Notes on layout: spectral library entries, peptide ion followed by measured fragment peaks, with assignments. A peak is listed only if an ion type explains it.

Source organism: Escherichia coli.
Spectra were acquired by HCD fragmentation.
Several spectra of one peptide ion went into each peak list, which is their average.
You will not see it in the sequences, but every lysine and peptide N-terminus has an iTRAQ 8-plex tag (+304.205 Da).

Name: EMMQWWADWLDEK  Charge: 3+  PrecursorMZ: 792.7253
[101.072,8] <Imm-Q>
[102.056,9] <Imm-E>
[104.054,9] <Imm-M>
[159.093,100] <Imm-W>
[305.212,11] <tag ion>
[373.153,4] <int(WAD)>
[434.256,12] <b1>
[451.319,24] <y1>
[562.353,4] <y2-18>
[565.297,11] <b2>
[580.362,10] <y2>
[695.390,16] <y3>
[696.331,8] <b3>
[808.480,6] <y4>
[824.397,24] <b4>
[994.550,3] <y5>
[1010.475,13] <b5>
Assignment confidence: secure

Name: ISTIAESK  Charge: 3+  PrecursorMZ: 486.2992
[102.056,50] <Imm-E>
[269.678,10] <y2^2>
[305.210,55] <tag ion>
[390.299,12] <a1>
[418.295,82] <b1>
[451.316,97] <y1>
[505.328,29] <b2>
[538.349,83] <y2>
[578.381,11] <a3>
[588.365,100] <b3-18>
[606.376,90] <b3>
[649.385,17] <y3-18>
[667.392,32] <y3>
[701.446,13] <b4-18>
[719.459,26] <b4>
[738.428,34] <y4>
[790.498,16] <b5>
Assignment confidence: secure